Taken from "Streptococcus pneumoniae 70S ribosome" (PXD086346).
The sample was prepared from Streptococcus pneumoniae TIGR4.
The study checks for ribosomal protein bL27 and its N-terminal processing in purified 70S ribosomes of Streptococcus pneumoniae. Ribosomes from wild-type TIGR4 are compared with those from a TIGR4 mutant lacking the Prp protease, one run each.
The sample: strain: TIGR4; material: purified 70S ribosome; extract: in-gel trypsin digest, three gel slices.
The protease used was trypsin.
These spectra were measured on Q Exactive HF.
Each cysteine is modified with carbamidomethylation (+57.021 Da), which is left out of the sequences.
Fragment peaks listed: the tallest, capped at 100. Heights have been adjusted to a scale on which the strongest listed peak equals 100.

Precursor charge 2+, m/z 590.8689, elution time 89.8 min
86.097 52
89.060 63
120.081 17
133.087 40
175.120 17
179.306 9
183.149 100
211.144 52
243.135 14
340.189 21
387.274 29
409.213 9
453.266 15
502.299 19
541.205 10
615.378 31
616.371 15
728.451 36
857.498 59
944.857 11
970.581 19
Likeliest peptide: LPIELLDLVR, probability 99%
Mods: none | Precursor mass error: +0.5 ppm | Bond coverage: 7 of 9 | Protein: Sensor histidine kinase ComD (comD, A0A0H2US84) | Residues: 331-340 | Protein's organism: Streptococcus pneumoniae | Residues whose order the peaks leave open: L1-P2, L8-V9
Annotated peaks: 86.097 [immonium L/I]; 175.120 [y1]; 183.149 [a2]; 211.144 [b2]; 243.135 [IE internal]; 387.274 [y3]; 453.266 [b4]; 502.299 [y4]; 615.378 [y5]; 857.498 [y7]; 970.581 [y8]